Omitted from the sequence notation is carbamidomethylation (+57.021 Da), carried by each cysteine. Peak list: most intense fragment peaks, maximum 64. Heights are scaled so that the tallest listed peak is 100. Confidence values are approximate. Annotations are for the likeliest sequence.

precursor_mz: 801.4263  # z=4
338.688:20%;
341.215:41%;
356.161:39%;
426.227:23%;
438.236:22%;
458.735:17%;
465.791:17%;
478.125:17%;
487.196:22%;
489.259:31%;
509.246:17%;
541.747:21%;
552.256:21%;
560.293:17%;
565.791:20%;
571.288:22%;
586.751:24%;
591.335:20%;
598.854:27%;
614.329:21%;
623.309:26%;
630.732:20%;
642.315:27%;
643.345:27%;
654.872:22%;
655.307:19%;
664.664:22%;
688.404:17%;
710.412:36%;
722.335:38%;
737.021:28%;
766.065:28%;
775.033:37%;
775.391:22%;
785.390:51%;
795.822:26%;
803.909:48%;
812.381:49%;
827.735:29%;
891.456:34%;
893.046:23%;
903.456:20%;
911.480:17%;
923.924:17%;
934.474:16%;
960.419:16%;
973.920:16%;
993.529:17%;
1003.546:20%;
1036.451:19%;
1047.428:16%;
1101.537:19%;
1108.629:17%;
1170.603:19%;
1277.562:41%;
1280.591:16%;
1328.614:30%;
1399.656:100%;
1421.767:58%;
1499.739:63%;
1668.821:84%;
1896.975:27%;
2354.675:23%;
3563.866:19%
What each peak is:
m/z 1399.656: y13
m/z 1668.821: y16
m/z 1421.767: b13
m/z 785.390: y15++
m/z 341.215: int VAVA
m/z 710.412: b6
m/z 891.456: y17++
m/z 489.259: y4
m/z 1328.614: y12
m/z 560.293: y5
m/z 1108.629: b10
m/z 911.480: y8
Candidate peptides:
1) KKPEQVVALDAQNIVAVACGEAHTLALNDK, very likely
Calculated monoisotopic mass: 3201.6816 Da
Bond coverage: 10 of 29
Protein: Probable E3 ubiquitin-protein ligase HERC4 (Herc4, Q6PAV2)
Protein positions: 73-102
Order not shown by the fragments: K1-V6, V7-D10, A11-N13, A16-V17, C19-A22, H23-L25, L27-K30

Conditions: The sample was prepared from Mus musculus. Conditions of this sample: material: sperm from caudal epididymis; time: 8 weeks old; multiplexed genotypes: Tmem232 knockout and wild type. Protease used: trypsin. Analysis was carried out on timsTOF Pro. These are deconvoluted peaks, so an ion of higher charge, the precursor included, can appear at its 1+ m/z.